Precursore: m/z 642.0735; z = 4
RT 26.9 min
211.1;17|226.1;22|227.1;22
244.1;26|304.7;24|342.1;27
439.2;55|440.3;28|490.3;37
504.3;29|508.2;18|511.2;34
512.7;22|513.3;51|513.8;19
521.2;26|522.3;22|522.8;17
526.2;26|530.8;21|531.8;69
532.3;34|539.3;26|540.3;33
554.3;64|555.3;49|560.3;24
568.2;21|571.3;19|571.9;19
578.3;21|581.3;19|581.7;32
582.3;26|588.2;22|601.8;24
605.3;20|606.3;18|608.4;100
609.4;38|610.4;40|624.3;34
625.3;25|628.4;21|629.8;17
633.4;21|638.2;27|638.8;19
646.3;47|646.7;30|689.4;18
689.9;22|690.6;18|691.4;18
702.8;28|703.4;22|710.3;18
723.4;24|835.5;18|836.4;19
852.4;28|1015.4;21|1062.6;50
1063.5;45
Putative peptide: SRGPKSDDDGFEIVPIEDPAKHR
Confidence in the match: 99%
Modified residues: none
Mass error: +1.2 ppm
Explained intensity: 34%
Bond coverage: 12 of 22
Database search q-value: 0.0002
Protein match: pre-rRNA 2'-O-ribose RNA methyltransferase FTSJ3 (FTSJ3, Q8IY81)
Residues: 639-661
Taxon: Homo sapiens
Precursor neutral mass: 2564.265 Da
Labelled peaks:
mz,ion
226.1,b2-H2O
244.1,b2
304.7,y5²⁺
440.3,y3
508.2,b10²⁺ or b5-H2O
511.2,y4
526.2,b5
531.8,y9²⁺
581.3,y10²⁺
581.7,b11²⁺
608.4,y5
609.4,y5+i
646.3,b12²⁺
702.8,b13²⁺ or y12²⁺
723.4,y6
852.4,y7
1015.4,b10
1062.6,y9

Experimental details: The sample was taken from Homo sapiens. Experimental condition: strain: HEK293A; material: cells; genotype: co-transfected NTD-RRP1B and CTD-PP1g split TurboID; treatment: biotin labeling; time: 4 h biotin labeling; extract: streptavidin affinity purification, on-bead digestion. The digest was prepared with trypsin. The measurements used LTQ Orbitrap as the mass spectrometer and HCD for fragmentation. Fragment tolerance: 0.5 m/z.